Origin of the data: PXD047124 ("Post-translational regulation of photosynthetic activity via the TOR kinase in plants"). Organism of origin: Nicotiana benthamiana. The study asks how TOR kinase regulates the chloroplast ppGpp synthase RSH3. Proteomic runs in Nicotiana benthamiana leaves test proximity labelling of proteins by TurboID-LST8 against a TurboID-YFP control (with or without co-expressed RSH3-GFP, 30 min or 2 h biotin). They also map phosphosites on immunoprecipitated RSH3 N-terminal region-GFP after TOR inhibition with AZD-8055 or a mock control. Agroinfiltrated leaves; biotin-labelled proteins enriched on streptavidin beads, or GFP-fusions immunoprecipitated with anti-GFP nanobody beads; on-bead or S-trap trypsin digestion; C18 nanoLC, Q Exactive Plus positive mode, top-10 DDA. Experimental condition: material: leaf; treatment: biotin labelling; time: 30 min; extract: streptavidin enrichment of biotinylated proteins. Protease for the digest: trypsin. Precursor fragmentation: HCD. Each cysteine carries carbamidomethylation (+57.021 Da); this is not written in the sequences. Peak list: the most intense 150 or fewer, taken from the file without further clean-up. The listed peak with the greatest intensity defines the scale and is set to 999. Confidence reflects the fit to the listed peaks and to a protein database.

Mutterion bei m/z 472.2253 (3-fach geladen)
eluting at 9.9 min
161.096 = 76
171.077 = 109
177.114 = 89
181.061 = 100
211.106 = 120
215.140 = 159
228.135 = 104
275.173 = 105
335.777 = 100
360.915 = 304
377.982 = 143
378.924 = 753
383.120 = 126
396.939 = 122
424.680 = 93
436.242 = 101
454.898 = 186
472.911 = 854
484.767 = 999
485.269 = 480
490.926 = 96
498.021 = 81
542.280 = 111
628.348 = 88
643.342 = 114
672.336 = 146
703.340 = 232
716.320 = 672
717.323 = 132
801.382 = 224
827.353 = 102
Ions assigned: {"275.173": "y2 +QK", "628.348": "y5 +PQQ", "436.242": "y7++ +SR", "484.767": "y8++ +P", "542.280": "y9++ +D", "485.269": "y8++ iso1"}
Top candidate: ESDDPSRPQQQK [good]
Formula: C56H91N19O24 | Calculated mass: 1413.6484 Da | Mass error: +4.0 ppm | Intensity explained: 26%